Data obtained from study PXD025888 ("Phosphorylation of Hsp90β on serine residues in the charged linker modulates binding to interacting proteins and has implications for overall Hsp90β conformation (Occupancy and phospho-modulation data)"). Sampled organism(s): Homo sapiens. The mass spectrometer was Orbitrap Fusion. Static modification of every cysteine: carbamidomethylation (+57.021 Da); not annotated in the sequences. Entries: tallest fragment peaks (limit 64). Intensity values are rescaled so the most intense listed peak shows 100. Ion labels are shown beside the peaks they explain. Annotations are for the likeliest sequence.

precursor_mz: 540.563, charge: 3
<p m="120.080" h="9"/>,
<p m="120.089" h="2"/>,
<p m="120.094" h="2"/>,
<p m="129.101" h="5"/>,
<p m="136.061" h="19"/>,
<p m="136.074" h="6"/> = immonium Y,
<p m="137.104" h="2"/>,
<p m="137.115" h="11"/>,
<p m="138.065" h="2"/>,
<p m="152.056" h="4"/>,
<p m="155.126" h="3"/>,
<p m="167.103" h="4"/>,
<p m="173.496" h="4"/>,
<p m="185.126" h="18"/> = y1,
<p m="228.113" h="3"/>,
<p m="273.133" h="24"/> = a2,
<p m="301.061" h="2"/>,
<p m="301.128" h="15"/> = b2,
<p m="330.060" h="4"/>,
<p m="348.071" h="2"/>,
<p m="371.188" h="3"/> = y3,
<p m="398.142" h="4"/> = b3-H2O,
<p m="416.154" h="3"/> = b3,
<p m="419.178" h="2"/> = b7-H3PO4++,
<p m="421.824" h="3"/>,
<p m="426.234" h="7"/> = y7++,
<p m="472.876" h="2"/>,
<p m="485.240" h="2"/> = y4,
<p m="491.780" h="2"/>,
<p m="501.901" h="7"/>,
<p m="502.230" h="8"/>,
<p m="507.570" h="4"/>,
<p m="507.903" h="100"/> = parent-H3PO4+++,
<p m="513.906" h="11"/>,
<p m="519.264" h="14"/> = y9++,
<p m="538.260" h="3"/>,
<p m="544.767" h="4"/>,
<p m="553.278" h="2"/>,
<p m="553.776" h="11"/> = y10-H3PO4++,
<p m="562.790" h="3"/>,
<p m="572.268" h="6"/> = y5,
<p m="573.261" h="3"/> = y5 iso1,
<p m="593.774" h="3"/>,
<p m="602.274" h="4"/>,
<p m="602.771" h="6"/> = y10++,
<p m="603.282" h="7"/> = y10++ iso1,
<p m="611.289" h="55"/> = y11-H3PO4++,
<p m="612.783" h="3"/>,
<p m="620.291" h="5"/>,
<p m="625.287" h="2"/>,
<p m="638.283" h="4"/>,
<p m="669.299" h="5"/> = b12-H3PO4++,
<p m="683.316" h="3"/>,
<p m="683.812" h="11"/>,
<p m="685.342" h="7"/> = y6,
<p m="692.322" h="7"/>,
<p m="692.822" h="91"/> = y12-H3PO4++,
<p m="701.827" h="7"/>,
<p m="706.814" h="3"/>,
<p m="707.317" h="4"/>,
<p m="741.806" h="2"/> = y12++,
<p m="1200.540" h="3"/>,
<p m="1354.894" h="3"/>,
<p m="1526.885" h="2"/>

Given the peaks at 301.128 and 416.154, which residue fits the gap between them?
gap=115.026; residue=aspartate (D); residue mass=115.027

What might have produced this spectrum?
* HYDS[+79.9663]GER[+10.0083]LSNGER[+10.0083], near certain

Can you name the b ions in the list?
b2 and b3.

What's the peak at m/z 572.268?
The peak at m/z 572.268 is the ion y5, which here means the last 5 residues (SNGER), charge 1+.

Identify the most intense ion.
The signal at m/z 507.903 corresponds to parent-H3PO4+++, namely the whole peptide after loss of phosphoric acid.